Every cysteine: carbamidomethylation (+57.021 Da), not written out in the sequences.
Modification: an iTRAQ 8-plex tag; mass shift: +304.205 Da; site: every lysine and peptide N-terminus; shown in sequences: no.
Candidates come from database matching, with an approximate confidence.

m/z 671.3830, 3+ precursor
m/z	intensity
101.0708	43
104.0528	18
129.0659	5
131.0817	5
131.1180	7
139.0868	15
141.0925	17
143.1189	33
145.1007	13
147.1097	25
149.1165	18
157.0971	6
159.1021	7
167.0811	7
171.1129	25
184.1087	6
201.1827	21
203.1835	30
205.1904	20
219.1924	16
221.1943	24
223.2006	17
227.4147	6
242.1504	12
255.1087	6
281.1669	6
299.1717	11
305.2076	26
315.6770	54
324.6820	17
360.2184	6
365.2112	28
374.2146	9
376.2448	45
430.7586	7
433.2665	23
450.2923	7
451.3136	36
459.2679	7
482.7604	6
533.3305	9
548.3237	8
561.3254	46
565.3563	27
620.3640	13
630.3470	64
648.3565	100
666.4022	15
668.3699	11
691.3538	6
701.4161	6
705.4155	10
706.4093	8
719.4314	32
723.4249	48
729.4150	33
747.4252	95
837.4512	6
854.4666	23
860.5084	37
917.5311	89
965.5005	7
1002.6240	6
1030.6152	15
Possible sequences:
  AGQSVIGLQMGTNK 99%
Mods: only the fixed ones; Formula: C72[13C]14H150N24[15N]2O26S; Calculated monoisotopic mass: 2011.1346 Da; Mass error: -3.7 ppm; Bond coverage: 13 of 13; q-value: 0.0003; Observed mass: 2011.127 Da; Order not fixed by the main ion series: none
Peaks accounted for:
101.0708	43	Q immonium
104.0528	18	M immonium
129.0659	5	?
131.0817	5	?
131.1180	7	?
139.0868	15	?
141.0925	17	?
143.1189	33	?
145.1007	13	?
147.1097	25	?
149.1165	18	?
157.0971	6	?
159.1021	7	?
167.0811	7	?
171.1129	25	int(IG)
184.1087	6	?
201.1827	21	?
203.1835	30	?
205.1904	20	?
219.1924	16	?
221.1943	24	?
223.2006	17	?
227.4147	6	?
242.1504	12	int(LQ)
255.1087	6	?
281.1669	6	?
299.1717	11	int(GLQ)
305.2076	26	tag ion
315.6770	54	?
324.6820	17	?
360.2184	6	?
365.2112	28	?
374.2146	9	?
376.2448	45	b1
430.7586	7	?
433.2665	23	b2
450.2923	7	?
451.3136	36	y1
459.2679	7	?
482.7604	6	y6-H2O++
533.3305	9	a3
548.3237	8	y2-NH3
561.3254	46	b3
565.3563	27	y2
620.3640	13	a4
630.3470	64	b4-H2O
648.3565	100	b4
666.4022	15	y3
668.3699	11	?
691.3538	6	?
701.4161	6	?
705.4155	10	y4-H2O
706.4093	8	?
719.4314	32	a5
723.4249	48	y4
729.4150	33	b5-H2O
747.4252	95	b5
837.4512	6	?
854.4666	23	y5
860.5084	37	b6
917.5311	89	b7
965.5005	7	y6-NH3
1002.6240	6	a8
1030.6152	15	b8

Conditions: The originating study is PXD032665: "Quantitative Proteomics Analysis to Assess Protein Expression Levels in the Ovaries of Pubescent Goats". Taxon: Capra hircus. Conditions of this sample: strain: Anhui white goat; material: ovary; itraq mix: prepubertal and pubertal ovaries. The digesting enzyme was trypsin. For these measurements the instrument was Q Exactive HF.